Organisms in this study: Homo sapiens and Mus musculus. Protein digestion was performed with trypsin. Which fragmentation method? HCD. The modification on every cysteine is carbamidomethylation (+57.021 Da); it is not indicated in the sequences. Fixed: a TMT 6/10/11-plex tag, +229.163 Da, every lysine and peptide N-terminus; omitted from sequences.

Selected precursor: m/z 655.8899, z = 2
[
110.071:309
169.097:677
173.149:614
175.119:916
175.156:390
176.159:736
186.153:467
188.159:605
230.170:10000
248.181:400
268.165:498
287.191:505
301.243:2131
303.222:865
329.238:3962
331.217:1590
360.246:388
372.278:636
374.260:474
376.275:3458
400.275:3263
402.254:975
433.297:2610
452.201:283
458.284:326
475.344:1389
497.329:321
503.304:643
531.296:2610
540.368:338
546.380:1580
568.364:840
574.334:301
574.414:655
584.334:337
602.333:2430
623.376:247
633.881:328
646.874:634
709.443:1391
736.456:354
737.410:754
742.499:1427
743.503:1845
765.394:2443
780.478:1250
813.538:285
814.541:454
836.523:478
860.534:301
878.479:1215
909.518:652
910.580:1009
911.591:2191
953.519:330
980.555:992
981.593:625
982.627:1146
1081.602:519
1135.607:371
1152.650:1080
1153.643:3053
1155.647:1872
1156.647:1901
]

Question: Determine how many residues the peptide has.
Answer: Residue count: 8.

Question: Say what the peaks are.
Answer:
- 376.275: y1
- 433.297: y2
- 546.380: y3
- 709.443: y4
- 780.478: y5
- 909.518: y6
- 980.555: y7
- 331.217: b1
- 402.254: b2
- 531.296: b3
- 602.333: b4
- 765.394: b5
- 878.479: b6
- 303.222: a1
- 374.260: a2
- 503.304: a3
- 574.334: a4
- 230.170: whole tag

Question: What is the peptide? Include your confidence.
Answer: TAEAYLGK
ID confidence: confident

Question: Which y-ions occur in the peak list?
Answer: y1, y2, y3, y4, y5, y6 and y7.

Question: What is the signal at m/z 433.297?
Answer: m/z 433.297 is due to y2, that is, the last 2 residues (GK), charge 1+.

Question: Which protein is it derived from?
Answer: Endoplasmic reticulum chaperone BiP (HSPA5, P11021, Homo sapiens), residues 156 to 163; number of other genes with the same peptide: 1.

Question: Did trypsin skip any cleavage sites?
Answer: Zero missed sites.